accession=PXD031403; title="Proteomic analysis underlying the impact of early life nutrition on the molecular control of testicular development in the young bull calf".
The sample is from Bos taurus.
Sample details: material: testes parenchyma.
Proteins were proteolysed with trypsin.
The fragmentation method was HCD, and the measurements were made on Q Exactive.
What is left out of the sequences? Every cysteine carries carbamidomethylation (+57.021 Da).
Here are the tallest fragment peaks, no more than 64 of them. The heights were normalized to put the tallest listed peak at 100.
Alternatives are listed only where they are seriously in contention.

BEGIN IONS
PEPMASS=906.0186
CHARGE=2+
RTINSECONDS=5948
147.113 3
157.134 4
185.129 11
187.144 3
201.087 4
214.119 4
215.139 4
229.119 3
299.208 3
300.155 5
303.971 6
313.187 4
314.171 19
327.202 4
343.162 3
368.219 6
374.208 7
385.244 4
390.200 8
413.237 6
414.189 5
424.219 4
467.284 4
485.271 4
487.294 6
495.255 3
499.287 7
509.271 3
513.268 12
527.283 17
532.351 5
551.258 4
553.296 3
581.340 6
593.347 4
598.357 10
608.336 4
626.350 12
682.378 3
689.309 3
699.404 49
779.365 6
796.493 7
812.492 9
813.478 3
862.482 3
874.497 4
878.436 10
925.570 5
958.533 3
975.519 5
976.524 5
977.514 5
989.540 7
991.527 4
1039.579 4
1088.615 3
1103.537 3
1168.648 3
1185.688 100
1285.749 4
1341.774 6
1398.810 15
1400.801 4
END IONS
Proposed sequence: IAEVGGVPYLLPLVNEK
Confidence: 0.99
Alternative assignments: none close
PTMs: none
Calculated mass: 1810.0240 Da
Error: -0.8 ppm
Intensity explained: 68%
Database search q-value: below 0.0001
Observed mass: 1810.023 Da
Order not shown by the fragments: I1-A2, P8-Y9, P12-V14, N15-E16
Ions assigned: 147.113 (y1+), 157.134 (a2+), 185.129 (b2+), 201.087 (internal AE), 214.119 (internal VN), 229.119 (internal EV), 300.155 (internal AEV), 313.187 (internal VGGV), 314.171 (b3+), 327.202 (internal LVN), 343.162 (internal VNE), 374.208 (internal PYL), 385.244 (a4+), 390.200 (y3+), 413.237 (b4+), 487.294 (internal PYLL), 499.287 (a6+), 509.271 (b6-H2O+), 527.283 (b6+), 553.296 (internal PLVNE), 593.347 (y10++), 598.357 (a7+), 608.336 (b7-H2O+), 626.350 (b7+), 682.378 (y6-NH3+), 699.404 (y6+), 812.492 (y7+), 925.570 (y8+), 1185.688 (y10+), 1341.774 (y12+), 1398.810 (y13+)